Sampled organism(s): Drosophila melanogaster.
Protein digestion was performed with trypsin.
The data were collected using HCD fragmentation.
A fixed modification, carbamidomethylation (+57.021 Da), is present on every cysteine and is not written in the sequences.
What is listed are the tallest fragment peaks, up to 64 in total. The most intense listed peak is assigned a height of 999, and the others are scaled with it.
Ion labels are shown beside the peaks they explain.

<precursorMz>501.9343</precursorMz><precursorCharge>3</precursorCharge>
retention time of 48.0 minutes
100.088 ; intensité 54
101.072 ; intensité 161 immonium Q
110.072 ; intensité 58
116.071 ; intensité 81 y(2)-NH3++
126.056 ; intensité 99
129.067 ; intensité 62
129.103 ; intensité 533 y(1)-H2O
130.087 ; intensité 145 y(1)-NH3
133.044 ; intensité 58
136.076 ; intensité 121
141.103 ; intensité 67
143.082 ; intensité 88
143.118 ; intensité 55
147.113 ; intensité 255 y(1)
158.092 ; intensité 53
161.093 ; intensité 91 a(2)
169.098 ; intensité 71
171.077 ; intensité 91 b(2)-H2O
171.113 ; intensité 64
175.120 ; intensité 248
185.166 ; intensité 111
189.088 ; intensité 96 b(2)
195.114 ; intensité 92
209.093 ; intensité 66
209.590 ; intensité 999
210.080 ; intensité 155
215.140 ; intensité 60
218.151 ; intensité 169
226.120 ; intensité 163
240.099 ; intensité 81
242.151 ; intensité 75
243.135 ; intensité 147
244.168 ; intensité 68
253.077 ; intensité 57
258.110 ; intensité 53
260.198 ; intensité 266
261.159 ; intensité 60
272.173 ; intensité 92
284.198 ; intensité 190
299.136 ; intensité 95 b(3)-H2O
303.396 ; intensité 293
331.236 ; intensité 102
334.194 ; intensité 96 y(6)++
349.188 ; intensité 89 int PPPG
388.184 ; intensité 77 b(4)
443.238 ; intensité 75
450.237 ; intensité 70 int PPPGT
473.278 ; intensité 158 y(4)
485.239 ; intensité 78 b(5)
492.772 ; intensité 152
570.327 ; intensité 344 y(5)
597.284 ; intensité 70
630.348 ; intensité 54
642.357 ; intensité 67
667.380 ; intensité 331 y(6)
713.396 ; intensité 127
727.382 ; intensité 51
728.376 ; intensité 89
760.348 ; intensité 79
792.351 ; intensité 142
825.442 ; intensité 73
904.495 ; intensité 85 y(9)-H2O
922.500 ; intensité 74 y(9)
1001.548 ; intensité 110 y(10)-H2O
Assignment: STQAPPPGTPPPQTK
Confidence in the match: 99%
Elemental formula: C66H106N18O22
Monoisotopic mass: 1502.7729 Da
Precursor error: +5.4 ppm
Matched intensity: 36%
Bond coverage: 8 of 14
Protein's organism: Drosophila melanogaster
Neutral mass: 1502.781 Da
Stretches of unproven order: S1-T2, Q3-A4, P7-T9, P12-T14